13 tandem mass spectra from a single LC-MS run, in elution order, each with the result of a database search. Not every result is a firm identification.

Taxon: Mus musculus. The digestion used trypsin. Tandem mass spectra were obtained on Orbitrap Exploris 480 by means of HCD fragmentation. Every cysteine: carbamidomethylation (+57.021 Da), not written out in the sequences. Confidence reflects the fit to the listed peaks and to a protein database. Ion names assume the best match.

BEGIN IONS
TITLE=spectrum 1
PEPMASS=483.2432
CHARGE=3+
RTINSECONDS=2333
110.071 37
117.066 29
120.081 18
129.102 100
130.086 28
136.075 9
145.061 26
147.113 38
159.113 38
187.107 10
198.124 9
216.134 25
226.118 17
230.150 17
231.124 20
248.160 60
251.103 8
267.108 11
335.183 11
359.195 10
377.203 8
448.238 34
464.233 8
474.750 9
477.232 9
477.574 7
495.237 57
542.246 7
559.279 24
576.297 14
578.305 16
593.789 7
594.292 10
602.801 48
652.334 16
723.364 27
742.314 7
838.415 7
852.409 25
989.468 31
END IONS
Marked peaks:
y1 +K 147.113
y2 +T 248.160
y3 +E 377.203
y4 +A 448.238
y5 +Q 576.297
y6 +F 723.364
y7 +E 852.409
y8 +H 989.468
y8^2 495.237
y9^2 +K 559.279
y10^2 +S 602.801
y11^2 +V 652.334
y12^3 +S 464.233
b2 +GS 145.061
y1-H2O 129.102
y1-NH3 130.086
y2-H2O 230.150
y3-H2O 359.195
y10-H2O^2 593.789
y10-NH3^2 594.292
b3-H2O 226.118
b6-H2O 578.305
a2 117.066
a3 216.134
SV-CO internal 159.113
SV internal 187.107
HE internal 267.108
Imm-H 110.071
Imm-F 120.081
Hits:
* GSVSKHEFQAETK - near certain

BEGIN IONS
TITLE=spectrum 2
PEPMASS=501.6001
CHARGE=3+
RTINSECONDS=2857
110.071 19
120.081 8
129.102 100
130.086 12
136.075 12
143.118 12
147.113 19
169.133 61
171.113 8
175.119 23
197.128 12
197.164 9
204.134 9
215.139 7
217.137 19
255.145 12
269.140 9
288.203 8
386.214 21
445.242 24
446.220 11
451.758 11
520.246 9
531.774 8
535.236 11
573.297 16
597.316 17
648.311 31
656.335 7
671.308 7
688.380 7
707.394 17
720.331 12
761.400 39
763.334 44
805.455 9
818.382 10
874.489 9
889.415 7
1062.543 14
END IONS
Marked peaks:
y1 +K 147.113
y9 1062.543
y9^2 531.774
y1-H2O 129.102
y1-NH3 130.086
a2 217.137
Hits:
* LMPVSDVNDKEKK - toss-up

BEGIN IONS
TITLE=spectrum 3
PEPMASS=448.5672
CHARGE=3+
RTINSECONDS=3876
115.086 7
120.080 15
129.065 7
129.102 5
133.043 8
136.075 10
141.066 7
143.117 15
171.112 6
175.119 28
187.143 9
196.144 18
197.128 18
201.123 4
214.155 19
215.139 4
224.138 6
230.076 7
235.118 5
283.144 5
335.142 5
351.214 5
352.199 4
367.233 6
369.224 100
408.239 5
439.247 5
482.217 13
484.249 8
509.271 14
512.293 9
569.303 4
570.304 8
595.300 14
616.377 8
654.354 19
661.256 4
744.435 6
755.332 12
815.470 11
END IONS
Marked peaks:
y1 +R 175.119
y5 616.377
y6 +Q 744.435
y7 +A 815.470
y7^2 408.239
Hits:
* ANDDIAQEIAKR - very likely

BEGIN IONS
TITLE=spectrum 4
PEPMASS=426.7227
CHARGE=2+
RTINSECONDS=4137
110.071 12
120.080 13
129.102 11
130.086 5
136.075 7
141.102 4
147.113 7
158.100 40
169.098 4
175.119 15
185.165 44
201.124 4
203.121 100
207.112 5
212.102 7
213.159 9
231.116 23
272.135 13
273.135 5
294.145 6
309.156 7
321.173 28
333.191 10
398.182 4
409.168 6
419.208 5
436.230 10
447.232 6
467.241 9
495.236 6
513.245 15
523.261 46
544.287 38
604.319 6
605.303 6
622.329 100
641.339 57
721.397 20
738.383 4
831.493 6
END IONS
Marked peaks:
y1 +R 175.119
y3 +FN 436.230
y4 +S 523.261
y5 +V 622.329
y6 +V 721.397
b2 +MV 231.116
y2-NH3 272.135
y3-NH3 419.208
y5-H2O 604.319
y5-NH3 605.303
a2 203.121
Imm-F 120.080
Hits:
* MVVSFNR - near certain

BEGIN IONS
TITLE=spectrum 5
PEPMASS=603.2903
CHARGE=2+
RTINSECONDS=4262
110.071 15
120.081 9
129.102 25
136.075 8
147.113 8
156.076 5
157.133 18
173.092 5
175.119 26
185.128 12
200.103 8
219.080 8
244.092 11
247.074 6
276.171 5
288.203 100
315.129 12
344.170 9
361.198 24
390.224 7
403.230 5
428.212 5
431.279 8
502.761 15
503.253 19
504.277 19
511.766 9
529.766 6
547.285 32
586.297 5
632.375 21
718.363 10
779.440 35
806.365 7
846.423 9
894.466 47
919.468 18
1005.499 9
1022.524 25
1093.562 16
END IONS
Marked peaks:
y1 +R 175.119
y6 718.363
y7 +Q 846.423
b2 +DM 247.074
a2 219.080
Imm-H 110.071
Imm-Y 136.075
Hits:
* DMLQAATHYR - very likely

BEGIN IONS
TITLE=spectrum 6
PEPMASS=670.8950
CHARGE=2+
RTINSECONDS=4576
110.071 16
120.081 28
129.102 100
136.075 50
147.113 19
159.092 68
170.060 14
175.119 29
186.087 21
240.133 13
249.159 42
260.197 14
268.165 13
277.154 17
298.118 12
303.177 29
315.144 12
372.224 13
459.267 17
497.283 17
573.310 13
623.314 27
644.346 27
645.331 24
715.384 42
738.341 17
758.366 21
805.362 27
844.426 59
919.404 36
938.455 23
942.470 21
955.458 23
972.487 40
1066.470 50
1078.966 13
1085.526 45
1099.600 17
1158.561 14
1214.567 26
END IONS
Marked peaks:
y1 +K 147.113
y2 +L 260.197
y10 1099.600
b7 758.366
y1-H2O 129.102
Hits:
* KIEDASNPLLLK - very likely
Probable second peptide in the scan: ALWQEAAQAQAR/2 at m/z 671.85, with y1 175.119, y5 573.310, y6 644.346, y7 715.384, y8 844.426, y9 972.487, y10 1158.561

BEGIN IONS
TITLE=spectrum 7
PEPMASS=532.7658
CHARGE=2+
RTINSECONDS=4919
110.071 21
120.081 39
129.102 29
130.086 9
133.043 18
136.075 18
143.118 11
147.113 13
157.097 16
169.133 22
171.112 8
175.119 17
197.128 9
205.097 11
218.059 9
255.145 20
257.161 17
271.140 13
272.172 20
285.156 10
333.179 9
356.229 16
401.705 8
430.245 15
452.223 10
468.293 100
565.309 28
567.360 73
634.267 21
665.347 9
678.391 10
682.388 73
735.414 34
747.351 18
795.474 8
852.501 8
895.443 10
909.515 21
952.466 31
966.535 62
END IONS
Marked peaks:
y1 +R 175.119
y5 665.347
y5^2 333.179
b3 +NGV 271.140
Imm-F 120.081
Hits:
* NGVEVPFM(+15.99)R - toss-up
* AGRDTTRCK - long shot
Probable second peptide in the scan: VGGGIDVPVPR/2 at m/z 533.31, with b2 157.097, y2 272.172, y4 468.293, y5 567.360, y6 682.388, y7 795.474, y9 909.515, y10 966.535

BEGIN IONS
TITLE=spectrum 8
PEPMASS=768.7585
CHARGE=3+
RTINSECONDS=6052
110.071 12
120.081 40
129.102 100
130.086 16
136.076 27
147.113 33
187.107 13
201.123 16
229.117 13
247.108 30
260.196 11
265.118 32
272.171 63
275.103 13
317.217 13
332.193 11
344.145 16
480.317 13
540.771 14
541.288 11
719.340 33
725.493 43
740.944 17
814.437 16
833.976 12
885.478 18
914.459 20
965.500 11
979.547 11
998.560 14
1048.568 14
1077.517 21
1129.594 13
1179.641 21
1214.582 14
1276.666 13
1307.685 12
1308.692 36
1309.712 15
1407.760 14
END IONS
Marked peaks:
y1 +K 147.113
y3 +AV 317.217
y7 725.493
b8 965.500
b9^2 +D 540.771
y1-H2O 129.102
y1-NH3 130.086
Imm-F 120.081
Hits:
* FKDKDFALDVSANQPVLVAVK - very likely

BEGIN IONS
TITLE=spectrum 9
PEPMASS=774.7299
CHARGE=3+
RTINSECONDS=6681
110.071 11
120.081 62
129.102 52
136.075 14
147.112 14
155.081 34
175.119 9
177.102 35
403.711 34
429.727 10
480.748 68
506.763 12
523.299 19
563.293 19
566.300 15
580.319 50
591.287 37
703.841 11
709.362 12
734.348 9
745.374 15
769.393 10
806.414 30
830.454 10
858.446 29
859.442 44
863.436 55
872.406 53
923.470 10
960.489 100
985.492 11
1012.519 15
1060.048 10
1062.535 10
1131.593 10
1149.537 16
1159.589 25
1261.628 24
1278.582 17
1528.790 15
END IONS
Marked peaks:
y1 +K 147.112
b12^2 745.374
b14^2 +LD 859.442
b15^2 +Q 923.470
y1-H2O 129.102
Imm-Y 136.075
Hits:
* RLEEEADRLITYLDQTTQK - toss-up

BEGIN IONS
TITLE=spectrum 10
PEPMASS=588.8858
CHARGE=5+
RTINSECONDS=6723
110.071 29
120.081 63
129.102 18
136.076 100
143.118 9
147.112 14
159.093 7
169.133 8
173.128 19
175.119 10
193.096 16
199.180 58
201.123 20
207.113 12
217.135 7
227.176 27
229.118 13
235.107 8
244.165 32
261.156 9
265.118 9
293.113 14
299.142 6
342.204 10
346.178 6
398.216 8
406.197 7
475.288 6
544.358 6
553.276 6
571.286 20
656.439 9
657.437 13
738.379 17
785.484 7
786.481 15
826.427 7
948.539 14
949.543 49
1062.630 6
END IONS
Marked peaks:
y1 +K 147.112
y2 +N 261.156
y3 +H 398.216
b2 +FS 235.107
y1-H2O 129.102
a2 207.113
LDL internal 342.204
Imm-H 110.071
Imm-F 120.081
Imm-Y 136.076
Hits:
* FSLGYYDLDLRPCHETTVDIFHNK - toss-up

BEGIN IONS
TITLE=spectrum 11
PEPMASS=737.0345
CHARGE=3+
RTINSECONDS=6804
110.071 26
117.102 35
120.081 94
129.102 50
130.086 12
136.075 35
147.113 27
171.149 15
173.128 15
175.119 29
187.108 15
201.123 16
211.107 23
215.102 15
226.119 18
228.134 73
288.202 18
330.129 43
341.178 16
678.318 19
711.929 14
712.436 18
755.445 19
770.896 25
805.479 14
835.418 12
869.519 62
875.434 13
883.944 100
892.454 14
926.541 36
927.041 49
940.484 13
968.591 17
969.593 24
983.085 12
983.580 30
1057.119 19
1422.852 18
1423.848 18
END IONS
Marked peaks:
y1 +R 175.119
y2 +L 288.202
y13^2 770.896
y14^2 +E 835.418
y15^2 +P 883.944
y16^2 +L 940.484
b2 +VD 215.102
b3 +D 330.129
y15-NH3^2 875.434
b12-H2O^2 678.318
a2 187.108
Imm-F 120.081
Hits:
* VDDLPEGTQDRFNSLFSLR - very likely

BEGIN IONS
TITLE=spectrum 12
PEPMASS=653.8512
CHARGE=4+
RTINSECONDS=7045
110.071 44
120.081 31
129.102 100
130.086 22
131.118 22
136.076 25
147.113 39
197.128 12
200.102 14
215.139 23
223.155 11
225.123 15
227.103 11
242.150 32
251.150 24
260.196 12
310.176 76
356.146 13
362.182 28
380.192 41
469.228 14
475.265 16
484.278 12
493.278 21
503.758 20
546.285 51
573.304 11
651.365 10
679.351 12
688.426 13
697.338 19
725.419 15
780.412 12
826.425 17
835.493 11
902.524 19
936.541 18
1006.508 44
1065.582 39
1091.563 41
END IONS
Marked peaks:
y1 +K 147.113
y2 +L 260.196
y9 1091.563
y9^2 546.285
b2 +QL 242.150
b4 +EI 484.278
b6 +LQ 725.419
y1-H2O 129.102
y1-NH3 130.086
Imm-H 110.071
Imm-F 120.081
Hits:
* QLEILQLAQAQGLDPPSHHFELK - very likely
Probable second peptide in the scan: EIHLWFKPEELIDYK/3 at m/z 654.01, with y2 310.176, b3 380.192, b4 493.278, b5 679.351, y6 780.412, b6 826.425, y8 1006.508

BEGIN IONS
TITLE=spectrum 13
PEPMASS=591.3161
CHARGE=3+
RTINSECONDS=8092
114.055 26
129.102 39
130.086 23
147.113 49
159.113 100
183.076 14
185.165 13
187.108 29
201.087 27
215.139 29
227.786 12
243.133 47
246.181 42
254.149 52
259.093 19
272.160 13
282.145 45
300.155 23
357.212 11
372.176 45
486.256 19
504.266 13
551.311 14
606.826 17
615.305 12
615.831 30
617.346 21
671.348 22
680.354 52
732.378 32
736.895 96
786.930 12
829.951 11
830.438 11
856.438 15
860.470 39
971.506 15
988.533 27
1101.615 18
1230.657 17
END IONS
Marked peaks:
y1 +K 147.113
y2 +V 246.181
y4 +EE 504.266
y5 +L 617.346
y6 +D 732.378
y7 +K 860.470
y8 +Q 988.533
y9 +L 1101.615
y9^2 551.311
y10 +E 1230.657
y10^2 615.831
y11^2 +E 680.354
y12^2 +L 736.895
y14^2 +SV 829.951
b1 +(+42.01)-A 114.055
b2 +S 201.087
b3 +V 300.155
y1-H2O 129.102
y1-NH3 130.086
y3-H2O 357.212
y4-H2O 486.256
y8-NH3 971.506
y10-H2O^2 606.826
y11-H2O^2 671.348
b2-H2O 183.076
b3-H2O 282.145
a3 272.160
SV-CO internal 159.113
SV internal 187.108
LE-CO internal 215.139
LE internal 243.133
EE internal 259.093
LEE internal 372.176
Hits:
* (+42.01)-ASVLEELQKDLEEVK - near certain